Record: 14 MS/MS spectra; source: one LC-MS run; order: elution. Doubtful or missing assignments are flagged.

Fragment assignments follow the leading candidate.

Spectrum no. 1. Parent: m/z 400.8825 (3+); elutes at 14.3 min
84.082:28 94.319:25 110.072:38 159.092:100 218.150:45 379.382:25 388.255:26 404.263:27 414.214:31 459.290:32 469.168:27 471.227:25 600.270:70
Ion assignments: [(218.15, "y2+"), (388.26, "y4+"), (459.29, "y5+"), (414.21, "b4+"), (471.23, "b5+"), (600.27, "b6+"), (84.08, "immonium K-NH3")]
Peptide: ARADGEAAAAVAK - 99%

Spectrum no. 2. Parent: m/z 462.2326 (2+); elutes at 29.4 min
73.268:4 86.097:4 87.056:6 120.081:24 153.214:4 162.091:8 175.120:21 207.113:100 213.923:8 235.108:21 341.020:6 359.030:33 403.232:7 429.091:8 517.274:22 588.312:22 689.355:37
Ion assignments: [(175.12, "y1+"), (403.23, "y3+"), (517.27, "y4+"), (588.31, "y5+"), (689.36, "y6+"), (235.11, "b2+"), (207.11, "a2+"), (87.06, "immonium N"), (120.08, "immonium F")]
Peptide: SFTANVER - 99%

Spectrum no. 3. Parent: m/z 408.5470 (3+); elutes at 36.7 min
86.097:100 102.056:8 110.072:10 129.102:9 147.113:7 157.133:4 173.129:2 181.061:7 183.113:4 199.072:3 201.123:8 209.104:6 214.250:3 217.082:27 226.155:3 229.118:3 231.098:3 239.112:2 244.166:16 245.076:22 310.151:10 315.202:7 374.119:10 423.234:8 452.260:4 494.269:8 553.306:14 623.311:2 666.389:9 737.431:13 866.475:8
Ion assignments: [(147.11, "y1+"), (244.17, "y2+"), (315.20, "y3+"), (452.26, "y4+"), (553.31, "y5+"), (666.39, "y6+"), (737.43, "y7+"), (866.48, "y8+"), (229.12, "b2+"), (129.10, "y1-H2O+"), (226.16, "y2-H2O+"), (201.12, "a2+"), (209.10, "int(HA)"), (217.08, "int(DE-CO)"), (239.11, "int(TH)"), (245.08, "int(DE)"), (310.15, "int(THA)"), (374.12, "int(DEE)"), (423.23, "int(ALTH)"), (86.10, "immonium L/I"), (102.06, "immonium E"), (110.07, "immonium H")]
Peptide: IDEEALTHAPK - 99%

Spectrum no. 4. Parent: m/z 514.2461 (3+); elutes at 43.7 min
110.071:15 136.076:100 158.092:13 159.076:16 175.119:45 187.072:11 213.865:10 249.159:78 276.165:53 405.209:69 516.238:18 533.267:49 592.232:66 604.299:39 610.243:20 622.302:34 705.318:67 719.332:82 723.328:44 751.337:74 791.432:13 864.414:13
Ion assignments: [(175.12, "y1+"), (276.17, "y2+"), (405.21, "y3+"), (533.27, "y4+"), (604.30, "y5+"), (719.33, "y6+"), (610.24, "b5+"), (723.33, "b6+"), (158.09, "y1-NH3+"), (516.24, "y4-NH3+"), (592.23, "b5-H2O+"), (705.32, "b6-H2O+"), (159.08, "int(DA-CO)"), (187.07, "int(DA)"), (110.07, "immonium H")]
Peptide: ELDHDLVDAQETR - 99%

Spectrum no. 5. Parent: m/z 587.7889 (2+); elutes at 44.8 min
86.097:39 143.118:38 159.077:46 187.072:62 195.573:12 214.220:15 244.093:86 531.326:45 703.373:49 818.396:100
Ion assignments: [(531.33, "y5+"), (703.37, "y7+"), (818.40, "y8+"), (187.07, "b2+"), (244.09, "b3+"), (159.08, "a2+"), (86.10, "immonium L/I")]
Peptide: DAGLDGDATIAR - 90%

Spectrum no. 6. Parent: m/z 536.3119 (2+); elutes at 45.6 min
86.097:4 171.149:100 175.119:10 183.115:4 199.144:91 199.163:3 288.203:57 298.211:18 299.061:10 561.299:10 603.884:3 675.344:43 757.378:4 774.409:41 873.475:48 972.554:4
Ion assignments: [(175.12, "y1+"), (288.20, "y2+"), (561.30, "y5+"), (675.34, "y6+"), (774.41, "y7+"), (873.48, "y8+"), (972.55, "y9+"), (199.14, "b2+"), (298.21, "b3+"), (757.38, "y7-NH3+"), (171.15, "a2+"), (86.10, "immonium L/I")]
Peptide: VVVVNGTDIR - 99%

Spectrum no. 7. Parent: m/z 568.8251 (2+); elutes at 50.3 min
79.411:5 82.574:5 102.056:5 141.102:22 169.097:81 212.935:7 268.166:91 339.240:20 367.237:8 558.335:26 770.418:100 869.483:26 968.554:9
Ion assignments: [(558.34, "y5+"), (770.42, "y7+"), (869.48, "y8+"), (968.55, "y9+"), (169.10, "b2+"), (268.17, "b3+"), (367.24, "b4+"), (141.10, "a2+"), (339.24, "a4+")]
Peptide: PAVVPDAALQR - 85%; or anything else - 15%

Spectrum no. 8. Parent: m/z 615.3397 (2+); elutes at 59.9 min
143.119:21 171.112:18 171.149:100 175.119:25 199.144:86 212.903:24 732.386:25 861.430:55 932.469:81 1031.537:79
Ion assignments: [(175.12, "y1+"), (732.39, "y6+"), (861.43, "y7+"), (932.47, "y8+"), (1031.54, "y9+"), (199.14, "b2+"), (171.15, "a2+"), (143.12, "int(VA-CO)"), (171.11, "int(VA)")]
Peptide: VVVAEDESLIR - 99%

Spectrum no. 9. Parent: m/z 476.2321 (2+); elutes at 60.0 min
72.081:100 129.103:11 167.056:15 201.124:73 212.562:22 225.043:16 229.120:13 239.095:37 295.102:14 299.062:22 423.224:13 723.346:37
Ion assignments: [(423.22, "y3+"), (723.35, "y5+"), (229.12, "b2+"), (129.10, "y1-H2O+"), (201.12, "a2+"), (72.08, "immonium V")]
Peptide: VEWNFEK - 85%; or anything else - 15%

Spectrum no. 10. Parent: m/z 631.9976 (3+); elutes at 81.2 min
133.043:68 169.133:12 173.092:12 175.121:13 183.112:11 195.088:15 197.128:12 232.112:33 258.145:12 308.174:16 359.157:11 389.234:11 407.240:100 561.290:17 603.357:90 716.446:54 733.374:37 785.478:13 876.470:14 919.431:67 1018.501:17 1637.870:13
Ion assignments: [(389.23, "y3+"), (561.29, "y5+"), (733.37, "y7+"), (919.43, "y9+"), (1018.50, "y10+"), (195.09, "b2+"), (308.17, "b3+"), (407.24, "b4+"), (603.36, "b6+"), (716.45, "b7+"), (876.47, "b8+"), (258.15, "y2-H2O+"), (169.13, "int(VP-CO)"), (173.09, "int(TA)"), (197.13, "int(VP)"), (359.16, "int(GETA)"), (133.04, "immonium C(cam)")]
Peptide: HGLVPVIC[Carbamidomethyl]VGETAGDLEK - 99%

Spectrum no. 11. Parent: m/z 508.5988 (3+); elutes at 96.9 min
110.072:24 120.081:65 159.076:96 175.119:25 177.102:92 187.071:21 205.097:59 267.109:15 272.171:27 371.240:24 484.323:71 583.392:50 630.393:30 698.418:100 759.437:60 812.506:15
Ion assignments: [(175.12, "y1+"), (630.39, "y6+"), (759.44, "y7+"), (187.07, "b2+"), (159.08, "a2+"), (110.07, "immonium H")]
Peptide: DAQALEHELASLAR - 90%

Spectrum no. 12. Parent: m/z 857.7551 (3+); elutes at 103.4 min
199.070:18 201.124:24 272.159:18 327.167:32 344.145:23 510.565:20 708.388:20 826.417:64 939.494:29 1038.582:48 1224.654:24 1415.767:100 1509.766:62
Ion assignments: [(826.42, "y7+"), (939.49, "y8+"), (1038.58, "y9+"), (1224.65, "y10+"), (1509.77, "y13+"), (199.07, "b2-H2O+"), (201.12, "int(SL)"), (344.15, "int(LDD)")]
Peptide: ESLDDFGAVGAPSTWVLSNHDVVR - 60%; or anything else - 40%

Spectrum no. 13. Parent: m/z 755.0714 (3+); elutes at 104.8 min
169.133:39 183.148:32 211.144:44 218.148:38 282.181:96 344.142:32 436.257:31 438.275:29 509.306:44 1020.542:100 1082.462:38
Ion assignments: [(218.15, "y2+"), (436.26, "y4+"), (1020.54, "y10+"), (438.28, "b5+"), (509.31, "b6+"), (183.15, "int(PL-CO)"), (211.14, "int(PL)"), (282.18, "int(APL)")]
Peptide: VGAPLAPGTPGPVEGADEVIAFAK - 60%; or anything else - 40%

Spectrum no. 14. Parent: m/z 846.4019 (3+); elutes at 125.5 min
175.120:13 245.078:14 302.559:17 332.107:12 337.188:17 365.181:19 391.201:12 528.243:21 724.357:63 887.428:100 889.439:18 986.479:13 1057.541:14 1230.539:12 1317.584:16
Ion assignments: [(175.12, "y1+"), (391.20, "y3+"), (724.36, "y6+"), (887.43, "y7+"), (1317.58, "y11+"), (889.44, "b8+"), (986.48, "b9+"), (1057.54, "b10+"), (365.18, "b4-H2O+"), (528.24, "b5-H2O+"), (245.08, "int(DE)"), (332.11, "int(SDE)")]
Peptide: EPGVYPVFPAYSDEVYSFVSER - 90%

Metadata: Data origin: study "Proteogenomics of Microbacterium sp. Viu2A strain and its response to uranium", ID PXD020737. Taxon: Microbacterium sp. Experimental condition: strain: Viu2A. Proteins were proteolysed with trypsin. Tandem mass spectra were obtained on Q Exactive HF.